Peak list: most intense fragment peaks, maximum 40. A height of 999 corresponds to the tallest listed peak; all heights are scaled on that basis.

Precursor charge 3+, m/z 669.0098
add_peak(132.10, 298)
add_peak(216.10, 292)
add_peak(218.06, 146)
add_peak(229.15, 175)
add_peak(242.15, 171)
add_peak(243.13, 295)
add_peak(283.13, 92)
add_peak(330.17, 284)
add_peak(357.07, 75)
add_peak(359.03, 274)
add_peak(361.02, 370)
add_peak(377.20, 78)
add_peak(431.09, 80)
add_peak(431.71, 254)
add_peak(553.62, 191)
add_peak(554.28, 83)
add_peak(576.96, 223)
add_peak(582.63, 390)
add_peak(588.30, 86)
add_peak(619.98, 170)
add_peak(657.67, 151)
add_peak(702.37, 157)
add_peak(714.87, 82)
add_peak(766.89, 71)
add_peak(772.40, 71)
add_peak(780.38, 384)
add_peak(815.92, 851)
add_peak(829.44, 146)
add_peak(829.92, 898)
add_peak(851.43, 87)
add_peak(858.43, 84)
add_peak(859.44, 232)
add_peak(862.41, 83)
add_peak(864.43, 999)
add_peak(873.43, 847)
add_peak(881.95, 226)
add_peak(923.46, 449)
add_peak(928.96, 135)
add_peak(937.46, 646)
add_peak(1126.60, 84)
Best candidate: GC[Carbamidomethyl]ISRKC[Carbamidomethyl]PAIREMVSQL
Confidence: near certain
Modifications: carbamidomethylation on C2 and carbamidomethylation on C7
Elemental formula: C82H145N27O25S3
Mass error: +0.4 ppm
Residues whose order the peaks leave open: G1-C2, I3-K6, P8-E12
Peaks accounted for: 864.43 b15-18^2+; 829.92 b14^2+; 873.43 b15^2+; 937.46 b16^2+; 780.38 b13^2+; 132.10 y1; 243.13 y2-17; 216.10 SQ internal; 330.17 y3-17; 431.71 b7^2+; 242.15 y2-18; 702.37 b6; 218.06 b2; 928.96 b16-17^2+; 1126.60 y10-17; 862.41 b7; 714.87 b12^2+

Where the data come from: Peptides were generated by digestion with chymotrypsin. Note that the data were acquired on Q Exactive with HCD fragmentation.